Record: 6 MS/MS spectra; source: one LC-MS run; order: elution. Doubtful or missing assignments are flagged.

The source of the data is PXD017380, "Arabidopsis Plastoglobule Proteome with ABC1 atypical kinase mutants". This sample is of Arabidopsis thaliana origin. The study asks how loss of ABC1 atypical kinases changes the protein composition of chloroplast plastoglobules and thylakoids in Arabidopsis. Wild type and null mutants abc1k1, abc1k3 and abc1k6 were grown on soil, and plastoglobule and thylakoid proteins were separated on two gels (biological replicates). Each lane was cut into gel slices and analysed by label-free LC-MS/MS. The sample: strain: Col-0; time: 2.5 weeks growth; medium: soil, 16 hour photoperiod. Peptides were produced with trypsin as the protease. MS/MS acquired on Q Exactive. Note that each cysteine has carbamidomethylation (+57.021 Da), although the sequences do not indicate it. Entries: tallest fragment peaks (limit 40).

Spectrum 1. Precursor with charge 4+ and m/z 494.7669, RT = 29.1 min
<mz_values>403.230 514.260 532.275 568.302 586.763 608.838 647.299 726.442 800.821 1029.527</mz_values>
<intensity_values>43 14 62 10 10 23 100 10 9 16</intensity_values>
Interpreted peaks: y3 (403.230) | y4-H2O (514.260) | y4 (532.275) | b11^2+ (608.838) | y5 (647.299) | y9 (1029.527)
Call: LKM(ox)EITSKPTALDELDR - probable

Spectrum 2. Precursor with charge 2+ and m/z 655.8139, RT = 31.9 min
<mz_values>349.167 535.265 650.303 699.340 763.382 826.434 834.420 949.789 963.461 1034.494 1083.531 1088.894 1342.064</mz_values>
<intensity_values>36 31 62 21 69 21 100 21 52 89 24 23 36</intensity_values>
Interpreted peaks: y3 (349.167) | y5 (535.265) | y6 (650.303) | y7 (763.382) | y8 (834.420) | y9 (963.461) | y10 (1034.494)
Call: EFAEAIDSVSDK - confident

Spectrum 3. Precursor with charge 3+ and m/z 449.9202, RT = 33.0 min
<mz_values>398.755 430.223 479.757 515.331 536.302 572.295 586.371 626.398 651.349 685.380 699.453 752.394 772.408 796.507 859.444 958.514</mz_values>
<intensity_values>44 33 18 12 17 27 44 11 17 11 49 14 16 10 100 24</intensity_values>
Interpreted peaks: none made
Call: no confident match

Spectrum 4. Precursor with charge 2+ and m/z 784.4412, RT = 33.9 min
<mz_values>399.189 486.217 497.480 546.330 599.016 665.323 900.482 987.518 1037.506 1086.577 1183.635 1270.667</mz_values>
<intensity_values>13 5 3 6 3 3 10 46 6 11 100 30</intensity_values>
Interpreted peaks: int. PVSD (399.189) | y5 (546.330) | y9 (900.482) | y10 (987.518) | y11 (1086.577) | y12 (1183.635) | y13 (1270.667)
Call: AILSPVSDPAASIAQK - probable

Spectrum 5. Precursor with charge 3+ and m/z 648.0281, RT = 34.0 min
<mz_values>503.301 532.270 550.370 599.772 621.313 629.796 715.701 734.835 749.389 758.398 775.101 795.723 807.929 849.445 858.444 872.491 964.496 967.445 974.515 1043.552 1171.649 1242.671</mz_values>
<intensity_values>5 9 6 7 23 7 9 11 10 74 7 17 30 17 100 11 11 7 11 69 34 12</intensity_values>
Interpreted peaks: y4 (532.270) | y14-H2O^2+ (749.389) | y14^2+ (758.398) | y15^2+ (807.929) | y16-H2O^2+ (849.445) | y16^2+ (858.444) | y7 (872.491) | y9 (1043.552) | y10 (1171.649) | y11 (1242.671)
Call: IITVGTDAKGNINIEEVR - probable

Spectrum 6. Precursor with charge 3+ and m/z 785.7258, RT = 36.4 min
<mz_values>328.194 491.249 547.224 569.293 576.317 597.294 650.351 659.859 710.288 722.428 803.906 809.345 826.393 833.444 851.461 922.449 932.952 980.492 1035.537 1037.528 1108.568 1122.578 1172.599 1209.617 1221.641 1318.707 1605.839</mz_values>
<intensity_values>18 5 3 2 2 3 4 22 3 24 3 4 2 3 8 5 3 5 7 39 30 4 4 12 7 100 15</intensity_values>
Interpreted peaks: b4 (491.249) | int. PEVLH (576.317) | y12^2+ (659.859) | y6 (722.428) | y7-H2O (833.444) | y7 (851.461) | y17^2+ (932.952) | y8 (980.492) | y9 (1037.528) | y10 (1108.568) | y11 (1221.641) | y12 (1318.707) | y15 (1605.839)
Call: DIVYMQSAEPLAGEEPEVLHK - probable